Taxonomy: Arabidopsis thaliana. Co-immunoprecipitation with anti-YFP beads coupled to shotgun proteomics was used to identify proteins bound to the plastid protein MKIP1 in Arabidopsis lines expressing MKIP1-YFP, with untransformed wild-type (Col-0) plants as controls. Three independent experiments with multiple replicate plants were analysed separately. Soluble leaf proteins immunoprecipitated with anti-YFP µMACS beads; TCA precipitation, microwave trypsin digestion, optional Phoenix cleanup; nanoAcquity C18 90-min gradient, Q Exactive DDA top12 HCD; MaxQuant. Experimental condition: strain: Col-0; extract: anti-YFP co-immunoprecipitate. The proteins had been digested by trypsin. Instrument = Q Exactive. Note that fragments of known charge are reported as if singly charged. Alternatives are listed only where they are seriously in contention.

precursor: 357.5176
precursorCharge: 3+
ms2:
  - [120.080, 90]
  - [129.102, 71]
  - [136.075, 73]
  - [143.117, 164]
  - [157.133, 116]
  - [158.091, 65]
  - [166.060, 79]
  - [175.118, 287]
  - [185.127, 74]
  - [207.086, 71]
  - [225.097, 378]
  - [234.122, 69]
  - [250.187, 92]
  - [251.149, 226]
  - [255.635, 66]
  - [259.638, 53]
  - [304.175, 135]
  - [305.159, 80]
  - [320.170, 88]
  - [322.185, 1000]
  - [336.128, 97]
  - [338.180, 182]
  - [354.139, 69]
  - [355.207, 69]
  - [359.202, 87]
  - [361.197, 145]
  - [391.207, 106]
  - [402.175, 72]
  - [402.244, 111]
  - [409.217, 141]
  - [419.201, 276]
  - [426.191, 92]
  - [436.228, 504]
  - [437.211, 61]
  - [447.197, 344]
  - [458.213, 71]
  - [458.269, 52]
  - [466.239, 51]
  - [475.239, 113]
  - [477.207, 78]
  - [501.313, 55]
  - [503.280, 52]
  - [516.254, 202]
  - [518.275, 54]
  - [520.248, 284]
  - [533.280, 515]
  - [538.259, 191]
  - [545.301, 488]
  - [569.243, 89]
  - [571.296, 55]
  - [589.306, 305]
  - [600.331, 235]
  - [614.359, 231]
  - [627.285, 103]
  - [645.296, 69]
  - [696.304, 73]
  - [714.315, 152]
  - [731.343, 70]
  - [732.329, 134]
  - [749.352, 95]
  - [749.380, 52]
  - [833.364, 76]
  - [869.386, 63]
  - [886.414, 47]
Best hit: AIHSEPNFR (0.99)
Mods: none; Theoretical neutral mass: 1069.5305 Da; Precursor error: +0.4 ppm; Share of listed intensity explained: 58%; Backbone bonds with an ion: 7 of 8; Observed mass: 1069.531 Da; Order not shown by the fragments: A1-I2
What each peak is:
imm(F) 120.080
a2 157.133
y1-NH3 158.091
y1 175.118
b2 185.127
internal HS-H2O 207.086
internal HS 225.097
internal IH 251.149
b3-H2O 304.175
y2-NH3 305.159
internal IHS-H2O 320.170
b3 322.185
internal HSE-H2O 336.128
internal IHS 338.180
internal HSE 354.139
b4-H2O 391.207
b4 409.217
y3-NH3 419.201
y3 436.228
y4-NH3 516.254
b5-H2O 520.248
y4 533.280
b5 538.259
y5-NH3 645.296
b7-H2O 731.343
b7-NH3 732.329
b7 749.352
y7-NH3 869.386
y7 886.414